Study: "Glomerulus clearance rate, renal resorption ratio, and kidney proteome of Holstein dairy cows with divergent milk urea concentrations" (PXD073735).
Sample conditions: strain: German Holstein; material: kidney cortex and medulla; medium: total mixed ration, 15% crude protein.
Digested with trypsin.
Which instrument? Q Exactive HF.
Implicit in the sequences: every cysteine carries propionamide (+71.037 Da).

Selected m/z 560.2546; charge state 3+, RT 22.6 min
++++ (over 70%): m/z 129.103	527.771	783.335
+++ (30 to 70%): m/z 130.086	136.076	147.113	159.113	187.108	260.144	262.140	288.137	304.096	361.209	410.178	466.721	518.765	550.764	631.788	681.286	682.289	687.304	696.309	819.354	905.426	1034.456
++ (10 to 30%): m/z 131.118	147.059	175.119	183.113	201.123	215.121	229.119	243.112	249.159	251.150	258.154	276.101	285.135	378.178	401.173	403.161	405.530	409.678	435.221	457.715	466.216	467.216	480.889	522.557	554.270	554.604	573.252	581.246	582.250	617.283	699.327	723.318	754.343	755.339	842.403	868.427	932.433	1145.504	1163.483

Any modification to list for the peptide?
None to report.

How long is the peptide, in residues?
It contains 14 residues.

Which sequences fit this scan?
LCEVEEGDKEDVDK
How sure: almost certain, 99%

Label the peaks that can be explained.
y1 +K: 147.113
y2 +D: 262.140
y3 +V: 361.209
y8: 905.426
y9 +E: 1034.456
y10 +E: 1163.483
y10(2+): 582.250
y11(2+) +V: 631.788
y12(2+) +E: 696.309
y13(2+) +C: 783.335
y13(3+): 522.557
b2 +LC: 288.137
y1-18: 129.103
y1-17: 130.086
y10-18: 1145.504
y10-18(2+): 573.252
y12-18(2+): 687.304
a2: 260.144
internal CEV: 403.161